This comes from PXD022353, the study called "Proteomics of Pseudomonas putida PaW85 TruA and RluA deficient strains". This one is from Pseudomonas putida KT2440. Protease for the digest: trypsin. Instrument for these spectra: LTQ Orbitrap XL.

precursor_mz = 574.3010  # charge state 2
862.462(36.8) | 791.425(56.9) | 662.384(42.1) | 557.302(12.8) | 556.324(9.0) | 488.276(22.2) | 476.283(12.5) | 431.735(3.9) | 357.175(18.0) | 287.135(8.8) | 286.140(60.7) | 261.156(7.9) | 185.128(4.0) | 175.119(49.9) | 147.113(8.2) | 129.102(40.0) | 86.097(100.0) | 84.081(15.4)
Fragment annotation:
147.11 → y1 +K
261.16 → y3 +GG
476.28 → y5 +SK
662.38 → y7 +SV
791.43 → y8 +E
862.46 → y9 +A
431.74 → y9^2
488.28 → y10^2 +L
286.14 → b3 +GDL
357.18 → b4 +A
129.10 → y1-18
185.13 → internal-LA
84.08 → imm. K-17
86.10 → imm. L/I
Rank 1: GDLAESVSKGGK
Match confidence: 0.99
Modified residues: none | Elemental formula: C47H82N14O19 | Theoretical neutral mass: 1146.5881 Da | Intensity explained: 84% | Backbone bonds with an ion: 7 of 11 | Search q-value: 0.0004 | Organism: Pseudomonas putida | Order not fixed by the main ion series: G1-D2, S6-V7, S8-K9